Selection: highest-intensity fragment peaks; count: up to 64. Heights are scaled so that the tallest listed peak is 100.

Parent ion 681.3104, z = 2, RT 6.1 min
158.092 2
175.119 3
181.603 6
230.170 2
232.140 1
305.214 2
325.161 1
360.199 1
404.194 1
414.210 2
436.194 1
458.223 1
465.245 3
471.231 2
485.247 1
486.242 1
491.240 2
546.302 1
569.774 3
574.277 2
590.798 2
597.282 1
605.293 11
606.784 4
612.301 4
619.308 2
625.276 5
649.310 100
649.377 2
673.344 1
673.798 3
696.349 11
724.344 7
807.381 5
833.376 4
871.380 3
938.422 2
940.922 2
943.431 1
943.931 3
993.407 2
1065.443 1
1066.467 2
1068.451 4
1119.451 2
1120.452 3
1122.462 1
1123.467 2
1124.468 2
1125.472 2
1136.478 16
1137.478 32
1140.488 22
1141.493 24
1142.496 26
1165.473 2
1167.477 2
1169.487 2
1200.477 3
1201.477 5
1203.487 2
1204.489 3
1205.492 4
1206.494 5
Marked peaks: 158.092 -> y1-NH3, 175.119 -> y1, 232.140 -> y2, 305.214 -> intact tag, 360.199 -> y3, 465.245 -> b1, 491.240 -> y4, 574.277 -> y5-CH4SO, 597.282 -> a2, 625.276 -> b2, 649.310 -> prec-CH4SO++, 673.344 -> y6-CH4SO, 696.349 -> a3, 724.344 -> b3, 807.381 -> b4-CH4SO, 833.376 -> y7-CH4SO, 871.380 -> b4, 938.422 -> b5-CH4SO, 1169.487 -> b7-H2O
Ranking:
- [+304.2071]-C[+57.0215]C[+57.0215]VM[+15.9949]MQGR (0.90)
Modifications: a TMTpro tag on the N-terminus, carbamidomethylation on C1, carbamidomethylation on C2 and oxidation on M4
Formula: C46[13C]7H93N15[15N]2O16S4
Calculated monoisotopic mass: 1360.6045 Da
Precursor mass error: +1.3 ppm
Bonds covered: 7 of 7
Neutral mass: 1360.606 Da
Stretches of unproven order: none

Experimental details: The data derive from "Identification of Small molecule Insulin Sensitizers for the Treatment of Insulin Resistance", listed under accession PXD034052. Species of origin: Mus musculus. Reduction, alkylation, SP3 cleanup, trypsin/Lys-C digestion, TMTpro-16plex labelling, pooling, basic pH reverse-phase fractionation (24 fractions, 12 analysed), stage-tip desalting, LC-MS/MS on Orbitrap Eclipse. Experimental condition: multiplex: pooled TMTpro-16plex channels of mixed experimental conditions. Enzyme: trypsin. Spectra from Orbitrap Eclipse, fragmentation method HCD.